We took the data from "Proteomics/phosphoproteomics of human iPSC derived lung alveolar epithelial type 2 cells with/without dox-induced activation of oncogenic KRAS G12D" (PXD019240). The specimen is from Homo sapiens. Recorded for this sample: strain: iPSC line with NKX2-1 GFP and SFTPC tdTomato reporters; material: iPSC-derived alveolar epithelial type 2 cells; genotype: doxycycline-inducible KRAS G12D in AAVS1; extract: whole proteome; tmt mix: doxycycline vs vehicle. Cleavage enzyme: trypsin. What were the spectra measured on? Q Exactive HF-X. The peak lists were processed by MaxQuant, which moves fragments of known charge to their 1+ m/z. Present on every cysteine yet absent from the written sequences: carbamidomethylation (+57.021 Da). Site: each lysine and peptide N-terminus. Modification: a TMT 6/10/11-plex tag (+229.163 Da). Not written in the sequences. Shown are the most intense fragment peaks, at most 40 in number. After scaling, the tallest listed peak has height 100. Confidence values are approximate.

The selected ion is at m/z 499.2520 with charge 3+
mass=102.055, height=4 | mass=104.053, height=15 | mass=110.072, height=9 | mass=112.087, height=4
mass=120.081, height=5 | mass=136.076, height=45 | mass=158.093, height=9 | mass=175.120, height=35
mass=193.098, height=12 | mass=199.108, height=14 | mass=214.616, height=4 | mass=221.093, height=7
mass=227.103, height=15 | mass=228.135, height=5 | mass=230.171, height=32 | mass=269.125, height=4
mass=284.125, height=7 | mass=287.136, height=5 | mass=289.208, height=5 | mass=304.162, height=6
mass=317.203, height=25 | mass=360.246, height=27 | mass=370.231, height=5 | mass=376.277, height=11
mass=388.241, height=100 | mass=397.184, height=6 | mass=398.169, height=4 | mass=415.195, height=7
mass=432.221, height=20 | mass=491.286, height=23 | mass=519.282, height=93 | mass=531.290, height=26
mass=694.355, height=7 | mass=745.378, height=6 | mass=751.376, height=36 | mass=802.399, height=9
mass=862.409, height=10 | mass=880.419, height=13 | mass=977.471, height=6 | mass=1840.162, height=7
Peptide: SAMPEGYVQER (99%)
Elemental formula: C61[13C]4H103N16[15N]O21S
Precursor error: +0.1 ppm
Intensity explained: 93%
Cleavages seen: 10 of 10
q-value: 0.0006
Protein match: Green fluorescent protein (GFP, P42212)
Position in protein: 86-96
Taxon: Aequorea victoria
Explained peaks:
- 102.06: immonium E
- 104.05: immonium M
- 112.09: immonium R-NH3
- 136.08: immonium Y
- 158.09: y1-NH3
- 175.12: y1
- 193.10: int. GY-CO
- 199.11: int. PE-CO
- 221.09: int. GY
- 227.10: int. PE
- 228.14: int. VQ
- 230.17: intact tag
- 284.13: int. PEG
- 287.14: y2-NH3
- 289.21: a1
- 304.16: y2
- 317.20: b1
- 360.25: a2
- 370.23: b2-H2O
- 388.24: b2
- 415.20: y3-NH3
- 432.22: y3
- 491.29: a3
- 519.28: b3
- 531.29: y4
- 694.36: y5
- 745.38: b5
- 751.38: y6
- 802.40: b6
- 862.41: y7-H2O
- 880.42: y7
- 977.47: y8